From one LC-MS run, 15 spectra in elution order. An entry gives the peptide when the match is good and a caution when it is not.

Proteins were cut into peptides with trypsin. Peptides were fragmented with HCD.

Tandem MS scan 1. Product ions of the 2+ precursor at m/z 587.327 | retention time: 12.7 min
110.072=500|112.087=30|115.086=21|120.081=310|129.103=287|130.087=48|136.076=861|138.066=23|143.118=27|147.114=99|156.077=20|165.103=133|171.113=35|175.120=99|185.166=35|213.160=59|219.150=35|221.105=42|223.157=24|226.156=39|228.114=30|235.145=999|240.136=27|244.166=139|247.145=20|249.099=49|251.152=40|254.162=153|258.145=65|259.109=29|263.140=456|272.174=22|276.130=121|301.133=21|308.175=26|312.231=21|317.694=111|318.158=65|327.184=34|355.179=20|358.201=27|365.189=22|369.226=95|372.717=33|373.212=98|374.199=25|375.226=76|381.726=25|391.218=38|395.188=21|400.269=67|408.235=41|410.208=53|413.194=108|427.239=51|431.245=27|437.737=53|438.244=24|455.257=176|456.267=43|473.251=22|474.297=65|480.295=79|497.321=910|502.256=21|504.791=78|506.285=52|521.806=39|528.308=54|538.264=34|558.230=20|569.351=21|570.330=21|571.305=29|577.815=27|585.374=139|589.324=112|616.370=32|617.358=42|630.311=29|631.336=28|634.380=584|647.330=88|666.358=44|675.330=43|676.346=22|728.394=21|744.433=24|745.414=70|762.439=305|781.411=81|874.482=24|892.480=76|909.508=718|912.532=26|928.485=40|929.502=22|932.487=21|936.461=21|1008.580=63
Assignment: YVFQHPRPK at M+2 (prob. 0.99)
Marked peaks: 235.145 is a2 | 497.321 is y4 | 136.076 is Imm-Y | 909.508 is y7 | 634.380 is y5 | 110.072 is Imm-H | 263.140 is b2 | 120.081 is Imm-F | 762.439 is y6 | 129.103 is y1-18 | 455.257 is y7^2 | 254.162 is int PR | 244.166 is y2 | 317.694 is y5^2 | 413.194 is int FQH | 147.114 is y1 | 373.212 is y6-17^2 | 647.330 is a5 | 480.295 is y4-17 | 504.791 is y8^2 | 892.480 is y7-17 | 745.414 is y6-17 | 400.269 is y3 | 1008.580 is y8 | 410.208 is b3 | 130.087 is y1-17 | 675.330 is b5 | 617.358 is y5-17 | 928.485 is b7 | 226.156 is y2-18 | 391.218 is int HPR | 219.150 is int VF-28 | 538.264 is b4 | 112.087 is Imm-R-17 | 577.815 is parent-17^2 | 381.726 is y6^2 | 247.145 is int VF

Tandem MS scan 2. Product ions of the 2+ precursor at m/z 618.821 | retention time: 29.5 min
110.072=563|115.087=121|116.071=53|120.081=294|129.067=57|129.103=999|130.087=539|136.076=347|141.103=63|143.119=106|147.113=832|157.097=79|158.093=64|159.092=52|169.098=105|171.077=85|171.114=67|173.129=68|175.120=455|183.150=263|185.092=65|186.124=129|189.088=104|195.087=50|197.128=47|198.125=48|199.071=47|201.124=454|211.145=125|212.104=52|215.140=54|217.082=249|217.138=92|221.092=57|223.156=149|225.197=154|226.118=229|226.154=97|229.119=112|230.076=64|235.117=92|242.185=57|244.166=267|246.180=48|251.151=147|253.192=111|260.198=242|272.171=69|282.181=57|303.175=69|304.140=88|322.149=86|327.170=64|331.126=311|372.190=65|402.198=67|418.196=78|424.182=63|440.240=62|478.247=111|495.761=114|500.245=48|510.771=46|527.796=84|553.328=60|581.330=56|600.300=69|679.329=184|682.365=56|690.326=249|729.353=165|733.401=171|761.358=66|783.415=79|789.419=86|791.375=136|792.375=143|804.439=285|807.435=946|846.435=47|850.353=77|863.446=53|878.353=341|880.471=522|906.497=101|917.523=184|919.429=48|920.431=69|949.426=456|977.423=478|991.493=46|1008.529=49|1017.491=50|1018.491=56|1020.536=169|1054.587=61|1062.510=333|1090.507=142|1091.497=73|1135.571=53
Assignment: DIQPTEIHQR (prob. 0.99)
Marked peaks: 110.072 is Imm-H | 880.471 is y7 | 175.120 is y1 | 201.124 is a2 | 1062.510 is b9 | 495.761 is y8-18^2 | 229.119 is b2 | 783.415 is y6 | 303.175 is y2 | 158.093 is y1-17 | 440.240 is y3 | 553.328 is y4 | 682.365 is y5 | 863.446 is y7-17 | 1008.529 is y8 | 991.493 is y8-17

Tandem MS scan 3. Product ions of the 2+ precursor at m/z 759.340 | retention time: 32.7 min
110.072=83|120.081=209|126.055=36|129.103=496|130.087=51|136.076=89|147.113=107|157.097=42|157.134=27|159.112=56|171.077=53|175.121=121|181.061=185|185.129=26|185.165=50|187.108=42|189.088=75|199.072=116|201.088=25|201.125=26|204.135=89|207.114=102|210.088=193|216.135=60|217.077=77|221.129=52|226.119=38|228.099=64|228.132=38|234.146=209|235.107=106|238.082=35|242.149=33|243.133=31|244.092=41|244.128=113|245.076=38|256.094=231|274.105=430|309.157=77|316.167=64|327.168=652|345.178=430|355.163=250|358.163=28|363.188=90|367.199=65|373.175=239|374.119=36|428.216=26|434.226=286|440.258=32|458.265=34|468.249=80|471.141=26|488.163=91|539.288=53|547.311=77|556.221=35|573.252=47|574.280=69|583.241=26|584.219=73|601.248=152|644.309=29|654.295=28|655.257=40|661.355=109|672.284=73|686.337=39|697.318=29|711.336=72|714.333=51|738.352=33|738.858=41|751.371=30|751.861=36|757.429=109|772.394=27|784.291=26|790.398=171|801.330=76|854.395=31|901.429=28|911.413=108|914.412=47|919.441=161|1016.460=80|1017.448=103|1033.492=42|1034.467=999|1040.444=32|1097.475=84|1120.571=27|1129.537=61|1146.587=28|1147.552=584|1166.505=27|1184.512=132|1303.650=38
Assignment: FSVSGEGE(+14.02)GDATYGK (prob. 0.35)
Marked peaks: 129.103 is y1-18 | 120.081 is Imm-F | 1184.512 is y12 | 911.413 is y9 | 147.113 is y1 | 235.107 is b2 | 207.114 is a2 | 136.076 is Imm-Y | 204.135 is y2 | 1097.475 is y11 | 468.249 is y4 | 711.336 is y7 | 367.199 is y3 | 316.167 is b3-18 | 539.288 is y5 | 130.087 is y1-17 | 187.108 is y2-17 | 1040.444 is y10 | 854.395 is y8 | 1166.505 is y12-18

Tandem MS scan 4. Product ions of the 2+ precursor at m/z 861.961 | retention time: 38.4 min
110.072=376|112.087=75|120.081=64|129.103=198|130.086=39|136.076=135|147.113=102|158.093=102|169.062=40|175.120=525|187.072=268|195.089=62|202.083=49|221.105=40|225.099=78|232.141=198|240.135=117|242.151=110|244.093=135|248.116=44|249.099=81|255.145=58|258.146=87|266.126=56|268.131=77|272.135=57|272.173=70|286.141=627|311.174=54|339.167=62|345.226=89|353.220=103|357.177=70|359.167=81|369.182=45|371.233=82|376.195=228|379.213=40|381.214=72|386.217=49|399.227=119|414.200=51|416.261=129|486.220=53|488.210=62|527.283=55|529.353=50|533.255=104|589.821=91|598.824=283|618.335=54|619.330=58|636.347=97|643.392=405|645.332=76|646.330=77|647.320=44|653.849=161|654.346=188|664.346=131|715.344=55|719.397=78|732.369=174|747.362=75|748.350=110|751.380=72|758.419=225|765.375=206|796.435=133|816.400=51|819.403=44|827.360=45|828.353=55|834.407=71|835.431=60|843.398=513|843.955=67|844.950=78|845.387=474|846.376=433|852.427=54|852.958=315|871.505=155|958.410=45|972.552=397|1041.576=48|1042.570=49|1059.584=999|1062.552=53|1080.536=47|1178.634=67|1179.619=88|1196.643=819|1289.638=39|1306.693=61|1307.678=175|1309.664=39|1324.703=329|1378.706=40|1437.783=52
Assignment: EGVIQHSTIN(+0.98)NLAIGR (prob. 0.99)
Marked peaks: 1059.584 is y10 | 1196.643 is y11 | 286.141 is b3 | 175.120 is y1 | 643.392 is y6 | 972.552 is y9 | 110.072 is Imm-H | 1324.703 is y12 | 852.958 is parent-18^2 | 598.824 is y11^2 | 187.072 is b2 | 758.419 is y7 | 232.141 is y2 | 654.346 is y12-18^2+i | 1307.678 is b12 | 653.849 is y12-18^2 | 871.505 is y8 | 664.346 is b6 | 416.261 is y4 | 399.227 is b4 | 242.151 is int IQ | 158.093 is y1-17 | 636.347 is a6 | 589.821 is y11-18^2 | 345.226 is y3 | 1179.619 is y11-17 | 258.146 is a3 | 371.233 is a4 | 225.099 is int HS | 719.397 is y13^2 | 646.330 is b6-18 | 268.131 is b3-18 | 645.332 is b12-18^2 | 112.087 is Imm-R-17 | 381.214 is b4-18 | 751.380 is b7 | 834.407 is b8-18 | 1178.634 is y11-18 | 1306.693 is y12-18 | 266.126 is int QH | 527.283 is b5 | 852.427 is b8 | 1437.783 is y13 | 414.200 is int N(+0.98)NLA | 529.353 is y5 | 1041.576 is y10-18 | 1080.536 is b10 | 647.320 is b6-17 | 169.062 is b2-18 | 379.213 is int IQH | 1378.706 is b13

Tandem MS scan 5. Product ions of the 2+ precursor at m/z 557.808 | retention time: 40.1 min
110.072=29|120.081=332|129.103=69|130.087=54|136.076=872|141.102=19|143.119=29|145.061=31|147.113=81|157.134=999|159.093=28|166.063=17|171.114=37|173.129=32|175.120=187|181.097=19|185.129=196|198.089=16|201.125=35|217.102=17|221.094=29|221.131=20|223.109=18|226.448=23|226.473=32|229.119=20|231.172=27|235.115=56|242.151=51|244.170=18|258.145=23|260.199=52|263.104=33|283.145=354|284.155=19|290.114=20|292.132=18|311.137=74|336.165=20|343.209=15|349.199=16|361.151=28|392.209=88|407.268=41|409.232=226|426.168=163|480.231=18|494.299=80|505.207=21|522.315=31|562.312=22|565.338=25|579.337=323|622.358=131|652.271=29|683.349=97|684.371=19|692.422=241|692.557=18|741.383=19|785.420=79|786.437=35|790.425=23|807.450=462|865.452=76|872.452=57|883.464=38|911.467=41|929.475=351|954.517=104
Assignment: AIGSYGASFLK at M+1 (prob. 0.45) or AIGSYGASFIK at M+1 (prob. 0.45)
Marked peaks (first sequence): 157.134 is a2 | 136.076 is Imm-Y | 929.475 is y9 | 120.081 is Imm-F | 185.129 is b2 | 622.358 is y6 | 147.113 is y1 | 494.299 is y4 | 785.420 is y7 | 129.103 is y1-18 | 872.452 is y8 | 130.087 is y1-17 | 260.199 is y2 | 242.151 is b3 | 407.268 is y3 | 911.467 is y9-18 | 171.114 is int IG | 145.061 is int GS | 221.094 is int YG | 143.119 is int IG-28 | 565.338 is y5 | 258.145 is int IGS | 292.132 is int YGA

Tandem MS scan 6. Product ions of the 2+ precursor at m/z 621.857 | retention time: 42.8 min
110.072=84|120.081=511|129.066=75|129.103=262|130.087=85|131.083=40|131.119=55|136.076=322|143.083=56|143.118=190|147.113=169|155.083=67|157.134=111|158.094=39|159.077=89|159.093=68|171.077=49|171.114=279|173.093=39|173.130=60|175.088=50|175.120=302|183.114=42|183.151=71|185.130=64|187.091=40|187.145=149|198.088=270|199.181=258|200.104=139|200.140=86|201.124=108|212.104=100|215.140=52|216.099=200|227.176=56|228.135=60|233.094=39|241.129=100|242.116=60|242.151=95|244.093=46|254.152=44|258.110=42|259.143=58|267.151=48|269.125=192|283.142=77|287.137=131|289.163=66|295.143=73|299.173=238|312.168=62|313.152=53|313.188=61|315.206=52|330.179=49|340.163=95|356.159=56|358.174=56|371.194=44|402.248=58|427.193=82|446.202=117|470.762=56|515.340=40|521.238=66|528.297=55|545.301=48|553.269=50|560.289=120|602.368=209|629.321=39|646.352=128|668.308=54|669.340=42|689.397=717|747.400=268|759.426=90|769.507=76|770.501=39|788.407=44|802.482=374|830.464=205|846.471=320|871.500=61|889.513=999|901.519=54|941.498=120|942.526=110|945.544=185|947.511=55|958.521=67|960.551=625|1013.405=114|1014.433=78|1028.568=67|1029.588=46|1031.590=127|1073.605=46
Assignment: VAIQALQEIEK at M+1 (prob. 0.90)
Marked peaks: 171.114 is b2 | 129.103 is y1-18 | 830.464 is y7 | 143.118 is a2 | 147.113 is y1 | 941.498 is y8-17 | 759.426 is y6 | 130.087 is y1-17 | 958.521 is y8 | 470.762 is y8-18^2 | 629.321 is y5-17

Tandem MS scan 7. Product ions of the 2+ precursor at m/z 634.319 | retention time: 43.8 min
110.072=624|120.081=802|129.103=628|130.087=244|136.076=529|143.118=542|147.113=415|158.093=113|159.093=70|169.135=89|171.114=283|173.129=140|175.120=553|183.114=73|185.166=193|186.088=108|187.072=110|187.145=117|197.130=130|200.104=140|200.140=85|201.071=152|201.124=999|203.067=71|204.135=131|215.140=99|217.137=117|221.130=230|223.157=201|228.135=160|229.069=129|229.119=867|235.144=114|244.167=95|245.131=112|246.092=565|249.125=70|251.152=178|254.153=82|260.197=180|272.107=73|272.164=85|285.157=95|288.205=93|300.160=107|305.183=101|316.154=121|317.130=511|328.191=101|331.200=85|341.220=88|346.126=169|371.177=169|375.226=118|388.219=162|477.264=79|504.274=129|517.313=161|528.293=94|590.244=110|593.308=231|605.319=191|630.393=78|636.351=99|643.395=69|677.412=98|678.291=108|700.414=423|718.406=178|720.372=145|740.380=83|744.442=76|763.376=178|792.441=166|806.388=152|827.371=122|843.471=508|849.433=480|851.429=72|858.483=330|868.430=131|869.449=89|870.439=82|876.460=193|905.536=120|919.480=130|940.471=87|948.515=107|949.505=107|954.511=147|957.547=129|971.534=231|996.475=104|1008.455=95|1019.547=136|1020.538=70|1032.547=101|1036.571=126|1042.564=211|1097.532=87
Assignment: MNAVMLTEDIK at M+3 (prob. 0.90)
Marked peaks: 129.103 is y1-18 | 246.092 is b2 | 317.130 is b3 | 849.433 is y7 | 147.113 is y1 | 130.087 is y1-17 | 605.319 is y5 | 260.197 is y2 | 718.406 is y6 | 1019.547 is y9 | 229.069 is b2-17 | 504.274 is y4 | 375.226 is y3 | 948.515 is y8

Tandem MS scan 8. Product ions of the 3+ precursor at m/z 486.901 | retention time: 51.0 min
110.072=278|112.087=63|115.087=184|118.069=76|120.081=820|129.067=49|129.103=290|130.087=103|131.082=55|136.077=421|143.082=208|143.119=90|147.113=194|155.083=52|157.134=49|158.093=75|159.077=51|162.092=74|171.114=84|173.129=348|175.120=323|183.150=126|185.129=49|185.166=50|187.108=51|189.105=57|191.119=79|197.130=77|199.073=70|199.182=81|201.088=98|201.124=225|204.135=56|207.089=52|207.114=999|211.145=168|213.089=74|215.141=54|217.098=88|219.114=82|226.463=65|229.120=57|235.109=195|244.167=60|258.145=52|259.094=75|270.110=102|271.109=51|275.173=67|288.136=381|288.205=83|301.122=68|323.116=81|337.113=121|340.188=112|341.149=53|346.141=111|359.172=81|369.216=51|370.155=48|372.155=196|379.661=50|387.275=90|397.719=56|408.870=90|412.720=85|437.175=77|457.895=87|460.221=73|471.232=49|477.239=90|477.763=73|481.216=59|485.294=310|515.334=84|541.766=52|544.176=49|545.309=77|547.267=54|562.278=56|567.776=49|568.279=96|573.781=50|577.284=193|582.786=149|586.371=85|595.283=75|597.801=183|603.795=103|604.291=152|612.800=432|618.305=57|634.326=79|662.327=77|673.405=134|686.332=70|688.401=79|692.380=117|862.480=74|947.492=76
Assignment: SFAAEEISAQVLR + a calcium ion in place of two protons (+37.947 Da) (site open) (prob. 0.90)
Marked peaks: 207.114 is a2 | 120.081 is Imm-F | 612.800 is y11^2 | 288.136 is b3-18 | 175.120 is y1 | 235.109 is b2 | 577.284 is y10^2 | 604.291 is y11-17^2 | 673.405 is y6 | 603.795 is y11-18^2 | 568.279 is y10-18^2 | 387.275 is y3 | 408.870 is y11^3 | 477.239 is y8^2 | 217.098 is b2-18 | 457.895 is y12^3 | 586.371 is y5 | 515.334 is y4 | 288.205 is y2 | 359.172 is b4-18 | 158.093 is y1-17 | 686.332 is y12^2 | 112.087 is Imm-R-17 | 541.766 is y9^2

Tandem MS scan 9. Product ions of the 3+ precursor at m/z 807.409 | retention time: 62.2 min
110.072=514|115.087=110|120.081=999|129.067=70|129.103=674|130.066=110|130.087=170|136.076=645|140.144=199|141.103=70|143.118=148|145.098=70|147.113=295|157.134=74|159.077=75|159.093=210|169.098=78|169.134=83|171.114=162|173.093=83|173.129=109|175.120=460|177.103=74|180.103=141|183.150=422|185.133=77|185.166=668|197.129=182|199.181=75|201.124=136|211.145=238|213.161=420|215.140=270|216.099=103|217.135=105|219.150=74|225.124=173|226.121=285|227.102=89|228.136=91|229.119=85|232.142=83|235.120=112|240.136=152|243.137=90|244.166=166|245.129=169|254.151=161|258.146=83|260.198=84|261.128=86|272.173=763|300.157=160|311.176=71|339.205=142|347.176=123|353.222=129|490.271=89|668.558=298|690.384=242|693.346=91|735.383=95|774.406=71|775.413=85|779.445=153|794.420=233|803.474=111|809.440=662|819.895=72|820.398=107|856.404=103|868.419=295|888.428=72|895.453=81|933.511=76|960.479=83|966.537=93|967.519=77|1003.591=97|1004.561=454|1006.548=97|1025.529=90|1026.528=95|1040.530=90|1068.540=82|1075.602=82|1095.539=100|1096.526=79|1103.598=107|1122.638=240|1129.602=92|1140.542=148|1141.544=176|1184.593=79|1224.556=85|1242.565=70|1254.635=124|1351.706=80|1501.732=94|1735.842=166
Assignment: IVEPFVPHDQEYYLSIVSER (prob. 0.99)
Marked peaks: 120.081 is Imm-F | 185.166 is a2 | 136.076 is Imm-Y | 110.072 is Imm-H | 175.120 is y1 | 213.161 is b2 | 868.419 is y14^2 | 690.384 is y6 | 1735.842 is y14 | 803.474 is y7 | 820.398 is y13^2+i | 1095.539 is y18-18^2 | 1501.732 is y12 | 966.537 is y8 | 1129.602 is y9 | 693.346 is int PFVPHD | 490.271 is y4 | 819.895 is y13^2

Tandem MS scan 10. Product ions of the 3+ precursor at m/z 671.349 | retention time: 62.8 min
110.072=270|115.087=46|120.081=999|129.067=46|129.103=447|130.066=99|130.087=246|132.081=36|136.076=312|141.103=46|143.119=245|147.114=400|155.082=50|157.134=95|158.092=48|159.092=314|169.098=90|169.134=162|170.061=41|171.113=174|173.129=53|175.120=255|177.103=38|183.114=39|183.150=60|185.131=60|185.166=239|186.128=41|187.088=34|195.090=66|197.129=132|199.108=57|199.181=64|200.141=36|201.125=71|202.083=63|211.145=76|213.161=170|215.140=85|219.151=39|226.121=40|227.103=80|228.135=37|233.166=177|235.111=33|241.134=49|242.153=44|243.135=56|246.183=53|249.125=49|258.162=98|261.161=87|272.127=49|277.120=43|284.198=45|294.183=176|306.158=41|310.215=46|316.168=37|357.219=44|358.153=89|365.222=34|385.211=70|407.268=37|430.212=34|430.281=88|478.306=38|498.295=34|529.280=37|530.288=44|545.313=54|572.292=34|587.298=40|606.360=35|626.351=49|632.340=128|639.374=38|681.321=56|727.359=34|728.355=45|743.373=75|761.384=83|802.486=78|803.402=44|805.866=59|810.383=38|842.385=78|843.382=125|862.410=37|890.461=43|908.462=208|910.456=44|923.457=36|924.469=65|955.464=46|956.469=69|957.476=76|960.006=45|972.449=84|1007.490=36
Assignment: VPVLETPDGPVFESN(+0.98)AIAR (prob. 0.90)
Marked peaks: 120.081 is Imm-F | 175.120 is y1 | 169.134 is a2 | 197.129 is b2 | 632.340 is y6 | 430.281 is y4 | 761.384 is y7 | 743.373 is y7-18 | 158.092 is y1-17 | 310.215 is int PVL | 890.461 is b9-18 | 639.374 is b6 | 572.292 is y11-18^2

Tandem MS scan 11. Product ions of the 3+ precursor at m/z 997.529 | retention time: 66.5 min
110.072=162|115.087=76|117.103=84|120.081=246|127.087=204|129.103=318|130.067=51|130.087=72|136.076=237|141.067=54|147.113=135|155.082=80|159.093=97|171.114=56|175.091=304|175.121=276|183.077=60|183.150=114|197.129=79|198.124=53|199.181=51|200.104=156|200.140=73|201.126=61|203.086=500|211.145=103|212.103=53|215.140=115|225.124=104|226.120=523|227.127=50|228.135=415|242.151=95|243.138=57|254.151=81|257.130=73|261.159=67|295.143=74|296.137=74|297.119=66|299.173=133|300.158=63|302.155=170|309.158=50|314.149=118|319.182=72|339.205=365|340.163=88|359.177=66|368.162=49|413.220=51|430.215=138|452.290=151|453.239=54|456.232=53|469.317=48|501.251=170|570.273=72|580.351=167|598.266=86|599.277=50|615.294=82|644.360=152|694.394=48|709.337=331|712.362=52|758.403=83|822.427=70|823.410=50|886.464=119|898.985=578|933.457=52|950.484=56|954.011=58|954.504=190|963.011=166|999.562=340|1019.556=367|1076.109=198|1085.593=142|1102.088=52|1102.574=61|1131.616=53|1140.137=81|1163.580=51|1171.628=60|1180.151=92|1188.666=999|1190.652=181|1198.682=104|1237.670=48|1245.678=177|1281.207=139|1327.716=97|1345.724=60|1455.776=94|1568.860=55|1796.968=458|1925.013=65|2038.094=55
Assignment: AMVQANPQILQPMLQELGK(+14.02)QNPQLMR (prob. 0.85)
Marked peaks: 1188.666 is y20^2 | 898.985 is y15^2 | 226.120 is int PQ | 203.086 is b2 | 1796.968 is y15 | 228.135 is int VQ | 1019.556 is y17^2 | 339.205 is int PQI | 175.091 is a2 | 175.121 is y1 | 1076.109 is y18^2 | 954.504 is y16-17^2 | 1245.678 is y21^2 | 501.251 is b5 | 302.155 is b3 | 580.351 is int PQILQ | 963.011 is y16^2 | 200.104 is int QA | 644.360 is y5 | 452.290 is int PQIL | 1085.593 is y9 | 1281.207 is y22^2 | 430.215 is b4 | 299.173 is int VQA | 886.464 is y7 | 314.149 is int QAN | 1198.682 is y10 | 1327.716 is y11 | 242.151 is int QI | 1455.776 is y12 | 1180.151 is y20-17^2 | 340.163 is int NPQ | 598.266 is b6-17 | 758.403 is y6 | 615.294 is b6 | 1140.137 is y19^2 | 200.140 is int GK(+14.02) | 359.177 is int MVQ | 1925.013 is y16 | 300.158 is int ELG | 954.011 is y16-18^2 | 171.114 is int LG | 1568.860 is y13 | 2038.094 is y17 | 198.124 is int PQ-28 | 212.103 is int NP | 1131.616 is y19-17^2 | 413.220 is int VQAN

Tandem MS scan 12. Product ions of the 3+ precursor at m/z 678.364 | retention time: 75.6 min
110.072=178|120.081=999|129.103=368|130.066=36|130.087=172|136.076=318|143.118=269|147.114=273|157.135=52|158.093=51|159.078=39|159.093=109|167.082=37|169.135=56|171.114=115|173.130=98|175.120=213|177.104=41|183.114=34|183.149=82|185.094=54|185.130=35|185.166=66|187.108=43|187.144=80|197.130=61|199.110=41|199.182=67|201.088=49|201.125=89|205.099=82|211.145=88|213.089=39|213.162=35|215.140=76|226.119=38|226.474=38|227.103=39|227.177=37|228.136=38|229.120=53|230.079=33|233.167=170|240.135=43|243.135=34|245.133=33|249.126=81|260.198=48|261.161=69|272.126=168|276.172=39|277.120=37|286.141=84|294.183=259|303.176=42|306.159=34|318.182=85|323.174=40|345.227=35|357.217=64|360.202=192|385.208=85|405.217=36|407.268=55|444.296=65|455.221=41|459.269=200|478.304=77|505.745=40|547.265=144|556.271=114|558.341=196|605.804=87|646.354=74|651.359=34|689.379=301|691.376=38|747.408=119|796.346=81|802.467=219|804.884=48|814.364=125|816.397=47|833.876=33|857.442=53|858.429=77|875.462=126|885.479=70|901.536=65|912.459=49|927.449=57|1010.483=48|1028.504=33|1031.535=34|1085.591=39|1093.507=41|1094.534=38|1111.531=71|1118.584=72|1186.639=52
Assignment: VPDENASTITTVLMVVGAGR at M+3 (prob. 0.99)
Marked peaks: 689.379 is y7 | 802.467 is y8 | 175.120 is y1 | 459.269 is y5 | 558.341 is y6 | 360.202 is y4 | 814.364 is b8 | 796.346 is b8-18 | 1111.531 is b11-18 | 901.536 is y9 | 197.130 is b2 | 927.449 is b9 | 169.135 is a2 | 158.093 is y1-17 | 1010.483 is b10-18 | 303.176 is y3 | 228.136 is int VGA | 1028.504 is b10

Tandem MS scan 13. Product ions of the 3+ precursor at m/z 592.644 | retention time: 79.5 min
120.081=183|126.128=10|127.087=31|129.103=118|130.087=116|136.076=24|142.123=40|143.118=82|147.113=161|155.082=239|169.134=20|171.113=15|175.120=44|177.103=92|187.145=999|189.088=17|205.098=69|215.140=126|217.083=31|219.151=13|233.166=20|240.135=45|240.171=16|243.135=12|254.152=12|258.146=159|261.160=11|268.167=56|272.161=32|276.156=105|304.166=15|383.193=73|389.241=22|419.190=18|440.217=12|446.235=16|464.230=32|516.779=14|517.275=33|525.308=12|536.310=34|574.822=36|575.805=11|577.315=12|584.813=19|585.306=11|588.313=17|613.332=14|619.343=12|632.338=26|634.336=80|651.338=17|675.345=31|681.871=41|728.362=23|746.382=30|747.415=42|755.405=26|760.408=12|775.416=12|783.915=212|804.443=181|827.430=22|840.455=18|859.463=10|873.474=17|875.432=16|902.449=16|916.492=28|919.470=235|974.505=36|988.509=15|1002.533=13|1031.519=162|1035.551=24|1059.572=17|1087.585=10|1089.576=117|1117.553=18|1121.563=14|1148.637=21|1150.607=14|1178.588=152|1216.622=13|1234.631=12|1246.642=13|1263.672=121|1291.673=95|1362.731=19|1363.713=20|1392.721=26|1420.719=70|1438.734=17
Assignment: SEVSSLIAELASAAAAER at M+1 (prob. 0.90)
Marked peaks: 175.120 is y1 | 517.275 is y5 | 675.345 is y7 | 217.083 is b2 | 746.382 is y8 | 189.088 is a2 | 588.313 is y6 | 446.235 is y4 | 988.509 is y10 | 304.166 is y2 | 859.463 is y9

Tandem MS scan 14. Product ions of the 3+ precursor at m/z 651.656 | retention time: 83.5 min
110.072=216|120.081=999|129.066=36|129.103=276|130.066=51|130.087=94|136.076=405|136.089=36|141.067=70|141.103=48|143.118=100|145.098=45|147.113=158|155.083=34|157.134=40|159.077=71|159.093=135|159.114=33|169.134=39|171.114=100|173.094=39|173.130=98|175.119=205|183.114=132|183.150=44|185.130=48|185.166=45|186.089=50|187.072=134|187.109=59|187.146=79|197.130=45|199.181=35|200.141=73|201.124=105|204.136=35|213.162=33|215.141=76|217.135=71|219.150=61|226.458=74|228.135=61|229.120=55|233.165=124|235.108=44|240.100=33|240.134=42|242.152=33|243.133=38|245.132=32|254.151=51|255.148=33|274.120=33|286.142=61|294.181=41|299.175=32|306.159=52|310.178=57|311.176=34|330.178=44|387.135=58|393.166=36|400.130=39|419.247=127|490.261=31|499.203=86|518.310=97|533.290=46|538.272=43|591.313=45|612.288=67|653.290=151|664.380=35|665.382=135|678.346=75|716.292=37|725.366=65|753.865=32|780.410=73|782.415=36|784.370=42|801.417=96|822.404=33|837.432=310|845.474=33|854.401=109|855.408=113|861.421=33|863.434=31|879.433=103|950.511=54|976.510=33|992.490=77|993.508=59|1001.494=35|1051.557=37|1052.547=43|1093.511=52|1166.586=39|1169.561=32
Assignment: GEVSWNLDTLGDFVIMR at M+1 (prob. 0.90) or GEVSWN(+0.98)LDTLGDFVIMR (prob. 0.10)
Marked peaks (first sequence): 120.081 is Imm-F | 837.432 is y7 | 175.119 is y1 | 159.093 is Imm-W | 665.382 is y5 | 187.072 is b2 | 419.247 is y3 | 518.310 is y4 | 780.410 is y6 | 159.077 is a2 | 286.142 is b3 | 950.511 is y8 | 306.159 is y2 | 1166.586 is y10 | 1051.557 is y9

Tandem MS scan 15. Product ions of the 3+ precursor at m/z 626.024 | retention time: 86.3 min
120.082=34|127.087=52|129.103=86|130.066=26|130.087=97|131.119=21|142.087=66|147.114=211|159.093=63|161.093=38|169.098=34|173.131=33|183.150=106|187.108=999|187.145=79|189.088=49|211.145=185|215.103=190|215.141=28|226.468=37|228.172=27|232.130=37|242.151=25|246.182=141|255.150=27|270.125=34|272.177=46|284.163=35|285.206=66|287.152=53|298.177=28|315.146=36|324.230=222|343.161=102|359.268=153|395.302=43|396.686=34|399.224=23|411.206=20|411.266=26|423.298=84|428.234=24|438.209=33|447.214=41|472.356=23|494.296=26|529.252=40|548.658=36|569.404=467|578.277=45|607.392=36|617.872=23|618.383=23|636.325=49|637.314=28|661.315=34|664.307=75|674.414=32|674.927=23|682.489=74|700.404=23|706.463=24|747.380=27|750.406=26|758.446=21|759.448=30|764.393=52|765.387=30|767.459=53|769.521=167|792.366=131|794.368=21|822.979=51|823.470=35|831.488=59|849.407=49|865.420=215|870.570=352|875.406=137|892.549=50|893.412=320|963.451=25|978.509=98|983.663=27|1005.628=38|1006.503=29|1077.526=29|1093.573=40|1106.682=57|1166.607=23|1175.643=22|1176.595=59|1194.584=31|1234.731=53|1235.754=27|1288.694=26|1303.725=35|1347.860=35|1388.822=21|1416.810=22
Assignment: no confident match